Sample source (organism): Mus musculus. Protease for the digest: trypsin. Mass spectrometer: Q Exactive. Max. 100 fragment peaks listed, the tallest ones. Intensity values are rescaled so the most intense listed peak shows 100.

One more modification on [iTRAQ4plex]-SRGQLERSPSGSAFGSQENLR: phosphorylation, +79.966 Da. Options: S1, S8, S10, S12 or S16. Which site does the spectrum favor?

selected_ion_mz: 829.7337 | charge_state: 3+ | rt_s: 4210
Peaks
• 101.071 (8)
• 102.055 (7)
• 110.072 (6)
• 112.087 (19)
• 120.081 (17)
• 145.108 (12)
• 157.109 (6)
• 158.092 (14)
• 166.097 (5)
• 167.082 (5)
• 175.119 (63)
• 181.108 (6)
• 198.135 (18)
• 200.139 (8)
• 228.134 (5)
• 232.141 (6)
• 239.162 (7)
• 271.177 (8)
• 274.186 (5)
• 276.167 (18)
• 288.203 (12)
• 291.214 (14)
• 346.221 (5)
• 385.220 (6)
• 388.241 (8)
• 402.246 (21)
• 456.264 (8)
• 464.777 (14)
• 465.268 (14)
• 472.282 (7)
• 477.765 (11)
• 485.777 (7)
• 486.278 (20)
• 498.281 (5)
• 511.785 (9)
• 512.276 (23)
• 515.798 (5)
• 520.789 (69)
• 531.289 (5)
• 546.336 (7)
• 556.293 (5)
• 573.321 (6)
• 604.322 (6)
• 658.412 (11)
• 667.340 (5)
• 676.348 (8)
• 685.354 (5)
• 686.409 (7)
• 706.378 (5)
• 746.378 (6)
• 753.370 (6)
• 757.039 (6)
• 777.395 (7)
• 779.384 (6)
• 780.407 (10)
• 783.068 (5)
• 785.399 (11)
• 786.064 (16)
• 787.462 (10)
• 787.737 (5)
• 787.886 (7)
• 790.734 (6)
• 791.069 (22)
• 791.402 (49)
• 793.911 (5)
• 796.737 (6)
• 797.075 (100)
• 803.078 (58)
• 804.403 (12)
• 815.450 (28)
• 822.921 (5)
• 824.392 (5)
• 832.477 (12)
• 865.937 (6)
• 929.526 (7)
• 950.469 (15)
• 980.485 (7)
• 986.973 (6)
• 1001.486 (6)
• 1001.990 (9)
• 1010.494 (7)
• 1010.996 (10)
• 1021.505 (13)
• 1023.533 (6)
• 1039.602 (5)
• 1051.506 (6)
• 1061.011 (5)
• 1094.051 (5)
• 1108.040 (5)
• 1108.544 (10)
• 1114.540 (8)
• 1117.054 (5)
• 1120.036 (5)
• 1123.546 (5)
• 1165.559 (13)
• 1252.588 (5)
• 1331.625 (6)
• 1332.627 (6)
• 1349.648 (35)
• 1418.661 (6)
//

The modification resides on S8; written in full, [iTRAQ4plex]-SRGQLERS[Phospho]PSGSAFGSQENLR. A modification at S8 accounts for y12 at 1252.588 and y13 at 1349.648, whereas one at S10 does not. When tested against y10 at 1108.544, y11 at 1165.559 and y13 at 1349.648, the placement at S8 holds and the placement at S12 does not. Fits S8, not S1: b2 at 388.241, b7 2+ at 486.278 and b6 at 815.450.

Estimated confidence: almost certain
Identified fragments:
- 797.08: prec-H3PO4 3+
- 520.79: b8-H3PO4 2+
- 175.12: y1
- 1349.65: y13
- 815.45: b6
- 402.25: y3
- 486.28: b7 2+
- 112.09: imm R-NH3
- 120.08: imm F
- 950.47: y8
- 158.09: y1-NH3
- 1165.56: y11
- 1021.51: y9
- 288.20: y2
- 145.11: intact tag
- 658.41: a5
- 477.77: b7-NH3 2+
- 1108.54: y10
- 1001.99: y19-H3PO4 2+ iso1
- 101.07: imm Q
- 200.14: internal NL-CO
- 271.18: y2-NH3
- 388.24: b2
- 787.89: y15-H3PO4 2+
- 102.06: imm E
- 686.41: b5
- 1332.63: y13-NH3
- 573.32: b4
- 232.14: b1
- 1331.63: y13-H2O
- 385.22: y3-NH3
- 1051.51: b19-H3PO4 2+
- 157.11: y1-H2O
- 865.94: b16-H3PO4 2+
- 1418.66: y14-H3PO4
- 746.38: y6
- 1001.49: y19-H3PO4 2+
- 1252.59: y12
- 793.91: b14-H3PO4 2+
- 531.29: y4
- 228.13: internal NL
- 556.29: b4-NH3